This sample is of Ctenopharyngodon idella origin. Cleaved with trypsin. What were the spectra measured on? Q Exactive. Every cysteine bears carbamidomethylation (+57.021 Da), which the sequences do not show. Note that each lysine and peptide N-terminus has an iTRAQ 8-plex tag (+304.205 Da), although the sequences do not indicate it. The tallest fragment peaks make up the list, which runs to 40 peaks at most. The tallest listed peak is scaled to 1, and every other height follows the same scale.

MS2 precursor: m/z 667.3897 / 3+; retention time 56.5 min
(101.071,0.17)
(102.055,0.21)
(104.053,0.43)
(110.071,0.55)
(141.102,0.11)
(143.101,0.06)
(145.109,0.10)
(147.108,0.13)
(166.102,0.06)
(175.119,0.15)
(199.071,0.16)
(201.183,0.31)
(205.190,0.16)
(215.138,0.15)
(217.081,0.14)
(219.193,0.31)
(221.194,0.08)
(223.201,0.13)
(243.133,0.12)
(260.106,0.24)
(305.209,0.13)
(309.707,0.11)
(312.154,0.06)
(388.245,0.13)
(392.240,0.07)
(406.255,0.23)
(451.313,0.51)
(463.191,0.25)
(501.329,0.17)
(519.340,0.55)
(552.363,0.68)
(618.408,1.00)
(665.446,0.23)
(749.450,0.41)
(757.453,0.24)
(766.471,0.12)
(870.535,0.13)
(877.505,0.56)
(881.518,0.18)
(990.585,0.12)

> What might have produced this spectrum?
TIVMQLESELTK
How sure: 0.99

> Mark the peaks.
451.313 [y1], 552.363 [y2], 665.446 [y3], 881.518 [y5], 406.255 [b1], 519.340 [b2], 618.408 [b3], 749.450 [b4], 877.505 [b5], 990.585 [b6], 501.329 [b2-H2O], 199.071 [int ES-H2O], 215.138 [int LT], 217.081 [int ES], 243.133 [int LE], 260.106 [int MQ], 101.071 [immonium Q], 102.055 [immonium E], 104.053 [immonium M], 305.209 [cleaved tag]

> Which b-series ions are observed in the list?
b1, b2, b3, b4, b5 and b6.

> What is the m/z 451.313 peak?
mz=451.313; ion=y1; description=the last residue (K), charge 1+

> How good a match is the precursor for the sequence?
By calculation the m/z is 667.3901, which means an error of -0.6 ppm.

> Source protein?
Keratin (A0A5A4CYN7), residues 90 to 101.